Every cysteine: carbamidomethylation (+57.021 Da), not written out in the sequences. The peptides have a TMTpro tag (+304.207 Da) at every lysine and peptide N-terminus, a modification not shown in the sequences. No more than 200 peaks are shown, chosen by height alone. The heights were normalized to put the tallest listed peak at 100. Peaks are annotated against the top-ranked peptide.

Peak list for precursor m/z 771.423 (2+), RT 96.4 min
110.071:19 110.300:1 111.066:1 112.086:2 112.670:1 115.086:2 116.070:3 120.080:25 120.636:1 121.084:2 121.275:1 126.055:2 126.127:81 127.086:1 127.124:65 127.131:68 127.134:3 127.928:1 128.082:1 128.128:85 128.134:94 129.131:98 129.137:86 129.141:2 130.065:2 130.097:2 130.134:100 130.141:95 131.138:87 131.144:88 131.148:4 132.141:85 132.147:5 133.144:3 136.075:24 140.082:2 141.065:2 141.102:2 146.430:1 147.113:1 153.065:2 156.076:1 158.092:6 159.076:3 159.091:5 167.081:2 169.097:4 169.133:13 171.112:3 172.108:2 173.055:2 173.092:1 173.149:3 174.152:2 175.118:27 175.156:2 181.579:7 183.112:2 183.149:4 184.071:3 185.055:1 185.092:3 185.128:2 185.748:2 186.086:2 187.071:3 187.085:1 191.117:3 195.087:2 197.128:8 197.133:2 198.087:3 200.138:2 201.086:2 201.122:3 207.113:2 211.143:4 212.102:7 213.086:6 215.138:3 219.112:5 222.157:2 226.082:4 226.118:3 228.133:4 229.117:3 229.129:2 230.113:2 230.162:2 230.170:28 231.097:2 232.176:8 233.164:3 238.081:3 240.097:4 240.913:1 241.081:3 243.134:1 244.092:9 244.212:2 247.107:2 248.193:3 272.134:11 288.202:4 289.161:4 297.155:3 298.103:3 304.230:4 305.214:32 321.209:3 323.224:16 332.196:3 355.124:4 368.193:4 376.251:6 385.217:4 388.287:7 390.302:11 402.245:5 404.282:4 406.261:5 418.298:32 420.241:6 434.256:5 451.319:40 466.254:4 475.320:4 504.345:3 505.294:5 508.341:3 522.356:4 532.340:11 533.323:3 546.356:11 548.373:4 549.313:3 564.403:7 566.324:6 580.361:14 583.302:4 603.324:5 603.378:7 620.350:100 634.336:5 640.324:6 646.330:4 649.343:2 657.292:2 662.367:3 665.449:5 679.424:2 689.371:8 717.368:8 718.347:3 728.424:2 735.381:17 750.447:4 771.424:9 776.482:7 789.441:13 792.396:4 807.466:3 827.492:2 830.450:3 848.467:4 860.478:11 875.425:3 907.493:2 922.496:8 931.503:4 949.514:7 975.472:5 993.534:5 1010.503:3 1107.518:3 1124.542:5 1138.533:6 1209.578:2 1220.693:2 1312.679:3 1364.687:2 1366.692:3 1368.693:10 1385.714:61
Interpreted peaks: 175.118 -> y_1 | 289.161 -> y_2 | 402.245 -> y_3 | 549.313 -> y_4 | 620.350 -> y_5 | 735.381 -> y_6 | 368.193 -> y_6^2 | 792.396 -> y_7 | 1010.503 -> y_9 | 1124.542 -> y_10 | 418.298 -> b_1 | 532.340 -> b_2 | 603.378 -> b_3 | 750.447 -> b_4 | 807.466 -> b_5 | 922.496 -> b_6 | 993.534 -> b_7 | 158.092 -> y_1-NH3 | 272.134 -> y_2-NH3 | 385.217 -> y_3-NH3 | 603.324 -> y_5-NH3 | 718.347 -> y_6-NH3 | 1107.518 -> y_10-NH3 | 390.302 -> a_1 | 504.345 -> a_2 | 771.424 -> p^2 | 244.092 -> int. GN[+0.9840]A | 332.196 -> int. AFL | 112.086 -> imm R-NH3 | 120.080 -> imm F | 305.214 -> cleaved tag | 126.127 -> reporter ion | 127.124 -> reporter ion | 127.131 -> reporter ion | 127.134 -> reporter ion | 128.128 -> reporter ion | 128.134 -> reporter ion | 129.131 -> reporter ion | 129.137 -> reporter ion | 129.141 -> reporter ion | 130.134 -> reporter ion | 130.141 -> reporter ion | 131.138 -> reporter ion | 131.144 -> reporter ion | 131.148 -> reporter ion | 132.141 -> reporter ion | 132.147 -> reporter ion | 133.144 -> reporter ion | 121.084 -> imm F+i
Putative peptide: LNAFGN[+0.9840]AFLNR (very high)
PTMs: deamidation on N6; Chemical formula: C64[13C]7H109N17[15N]2O19; Calculated monoisotopic mass: 1540.8323 Da; Share of listed intensity explained: 69%; Bonds covered: 10 of 10; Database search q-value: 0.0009; Measured neutral mass: 1540.831 Da; Order taken from the database: none

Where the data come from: Origin (species): Mus musculus. Sample conditions: material: chondrocytes; extract: total protein (unenriched); fraction: 01. Protein cleavage by trypsin. Tandem mass spectra were obtained on Orbitrap Fusion Lumos.